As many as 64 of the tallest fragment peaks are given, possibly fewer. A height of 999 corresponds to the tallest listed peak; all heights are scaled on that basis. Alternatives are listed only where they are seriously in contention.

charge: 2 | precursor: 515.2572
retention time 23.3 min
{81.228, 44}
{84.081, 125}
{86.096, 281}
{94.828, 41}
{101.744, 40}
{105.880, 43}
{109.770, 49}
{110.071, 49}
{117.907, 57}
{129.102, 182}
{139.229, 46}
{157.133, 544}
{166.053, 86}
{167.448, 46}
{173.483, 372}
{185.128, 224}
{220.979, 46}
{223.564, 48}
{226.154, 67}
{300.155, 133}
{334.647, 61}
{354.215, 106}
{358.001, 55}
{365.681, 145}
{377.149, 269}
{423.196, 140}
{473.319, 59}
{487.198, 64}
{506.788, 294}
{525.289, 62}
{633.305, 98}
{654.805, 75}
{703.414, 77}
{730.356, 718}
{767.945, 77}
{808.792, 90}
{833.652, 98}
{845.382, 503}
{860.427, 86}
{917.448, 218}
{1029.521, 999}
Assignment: AIDPKQPNM(ox), probability 0.99
Chemical formula: C43H72N12O15S | Precursor mass error: +3.7 ppm | Explained intensity: 51% | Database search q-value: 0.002 | Protein: Protein diaphanous homolog 2 (DIAPH2, O60879) | Organism: Homo sapiens | Observed mass: 1028.500 Da
Peak assignments:
- immonium K-NH3, 84.08
- immonium L/I, 86.10
- a2, 157.13
- y1, 166.05
- b2, 185.13
- PK internal, 226.15
- b3, 300.16
- PKQ internal, 354.22
- y6++, 365.68
- y3, 377.15
- y7++, 423.20
- y4-H2O, 487.20
- y5, 633.31
- y6, 730.36
- y7, 845.38

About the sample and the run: The sample derives from Homo sapiens. Data were acquired on peptides that had not been treated with a protease. These spectra were measured on Orbitrap Fusion.